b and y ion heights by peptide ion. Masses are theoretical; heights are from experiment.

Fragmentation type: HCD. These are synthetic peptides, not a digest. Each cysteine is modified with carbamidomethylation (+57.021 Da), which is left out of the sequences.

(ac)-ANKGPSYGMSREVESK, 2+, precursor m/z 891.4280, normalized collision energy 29
228.098:60 (b_2)
234.145:260 (y_2)
356.193:100 (b_3)
413.214:350 (b_4)
462.256:80 (y_4)
713.835:380 (y_13++)
774.859:340 (b_14++)
777.883:250 (y_14++)
818.375:210 (b_15++)
834.904:250 (y_15++)
1022.494:330 (y_9)
1185.557:190 (y_10)
1272.589:70 (y_11)
1369.642:680 (y_12)
1426.663:1000 (y_13)
1548.711:80 (b_14)

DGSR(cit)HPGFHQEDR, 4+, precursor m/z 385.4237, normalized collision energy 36
173.056:110 (b_2)
175.119:830 (y_1)
274.127:130 (y_4++)
290.146:530 (y_2)
329.154:130 (y_8+++)
342.657:580 (y_5++)
374.841:80 (y_9+++)
416.191:170 (y_6++)
419.188:450 (y_3)
444.702:350 (y_7++)
493.228:1000 (y_8++)
547.247:960 (y_4)
684.306:440 (y_5)
831.374:200 (y_6)
888.396:360 (y_7)
985.449:200 (y_8)

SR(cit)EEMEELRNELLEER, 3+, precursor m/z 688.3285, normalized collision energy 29
175.119:30 (y_1)
245.124:70 (b_2)
304.162:70 (y_2)
374.167:30 (b_3)
433.204:30 (y_3)
529.783:40 (y_8++)
546.288:60 (y_4)
586.325:100 (y_9++)
650.846:130 (y_10++)
659.372:50 (y_5)
715.368:200 (y_11++)
780.888:340 (y_12++)
845.409:430 (y_13++)
902.458:30 (y_7)
909.931:1000 (y_14++)

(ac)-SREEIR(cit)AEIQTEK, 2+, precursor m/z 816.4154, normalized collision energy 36
147.113:790 (y_1)
276.155:380 (y_2)
377.203:1000 (y_3)
407.706:100 (b_6++)
505.262:410 (y_4)
544.236:580 (b_4)
618.346:370 (y_5)
657.320:590 (b_5)
814.405:230 (b_6)
818.425:310 (y_7)
885.442:290 (b_7)
1014.485:730 (b_8)
1127.569:310 (b_9)